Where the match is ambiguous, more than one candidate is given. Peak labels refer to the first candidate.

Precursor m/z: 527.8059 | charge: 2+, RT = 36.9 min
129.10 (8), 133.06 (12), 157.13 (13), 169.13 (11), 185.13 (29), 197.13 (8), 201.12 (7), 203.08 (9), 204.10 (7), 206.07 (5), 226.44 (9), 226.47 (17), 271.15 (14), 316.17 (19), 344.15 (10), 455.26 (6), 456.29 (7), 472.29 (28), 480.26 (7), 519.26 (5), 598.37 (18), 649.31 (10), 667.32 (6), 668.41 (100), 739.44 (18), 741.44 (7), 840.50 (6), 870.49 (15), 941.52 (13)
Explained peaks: y(4) = 472.29; y(6) = 668.41; y(7) = 739.44; y(8) = 870.49; y(9) = 941.52; b(2) = 185.13; b(3) = 316.17; y(4)-NH3 = 455.26; a(2) = 157.13; int PV-CO = 169.13; int PV = 197.13; int SL = 201.12; int AM = 203.08
Ranked matches: {"LAMAPVPSLR": 0.99}
Mods: none; Formula: C47H83N13O12S; Calculated monoisotopic mass: 1053.6005 Da; Error: -3.1 ppm; Explained intensity: 65%; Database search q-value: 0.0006; Observed mass: 1053.597 Da; Order not fixed by the main ion series: P5-V6, P7-R10

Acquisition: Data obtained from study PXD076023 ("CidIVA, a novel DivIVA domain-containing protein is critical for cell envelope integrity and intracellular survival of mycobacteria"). Proteins were digested with trypsin. Instrument: orbitrap (fragmentation by HCD).